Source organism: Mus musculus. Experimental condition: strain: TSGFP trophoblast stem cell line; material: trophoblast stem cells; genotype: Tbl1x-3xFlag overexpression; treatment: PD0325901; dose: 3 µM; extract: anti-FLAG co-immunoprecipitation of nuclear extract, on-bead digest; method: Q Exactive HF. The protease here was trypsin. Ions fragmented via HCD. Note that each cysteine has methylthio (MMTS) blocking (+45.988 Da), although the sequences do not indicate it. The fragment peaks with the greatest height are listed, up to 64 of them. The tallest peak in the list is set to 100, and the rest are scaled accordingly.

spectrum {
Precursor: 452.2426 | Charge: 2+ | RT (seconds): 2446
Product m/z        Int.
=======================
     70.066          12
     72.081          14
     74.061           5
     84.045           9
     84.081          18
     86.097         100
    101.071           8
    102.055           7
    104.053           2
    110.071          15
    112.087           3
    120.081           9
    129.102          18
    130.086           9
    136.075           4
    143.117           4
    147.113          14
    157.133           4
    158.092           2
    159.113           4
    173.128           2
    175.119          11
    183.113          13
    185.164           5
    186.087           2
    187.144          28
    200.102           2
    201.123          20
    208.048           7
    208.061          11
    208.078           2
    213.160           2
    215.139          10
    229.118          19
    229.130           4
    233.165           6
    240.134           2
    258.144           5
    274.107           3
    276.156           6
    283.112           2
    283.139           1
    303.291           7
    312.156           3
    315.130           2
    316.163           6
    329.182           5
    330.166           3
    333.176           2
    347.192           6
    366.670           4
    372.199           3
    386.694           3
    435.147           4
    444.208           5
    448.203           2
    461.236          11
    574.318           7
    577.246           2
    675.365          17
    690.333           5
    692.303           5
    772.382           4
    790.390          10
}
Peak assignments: 147.113 is y1; 276.156 is y2; 347.192 is y3; 461.236 is y4; 574.318 is y5; 675.365 is y6; 790.390 is y7; 229.118 is b2; 330.166 is b3; 129.102 is y1-H2O; 130.086 is y1-NH3; 258.144 is y2-H2O; 329.182 is y3-H2O; 444.208 is y4-NH3; 772.382 is y7-H2O; 386.694 is y7-H2O++; 312.156 is b3-H2O; 201.123 is a2; 158.092 is internal-NA-CO; 186.087 is internal-NA; 187.144 is internal-TL-CO; 215.139 is internal-TL; 315.130 is internal-NAE; 74.061 is T immonium; 84.045 is E-H2O immonium; 84.081 is K-NH3 immonium; 86.097 is L/I immonium; 102.055 is E immonium
What it could be:
  LDTLNAEK [firm, 99%]
Modifications: none; Formula: C38H66N10O15; Monoisotopic mass: 902.4709 Da; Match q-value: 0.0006; Protein: Huntingtin-interacting protein 1-related protein (Hip1r, Q9JKY5); Location: 549-556; Taxon: Mus musculus; Order taken from the database: none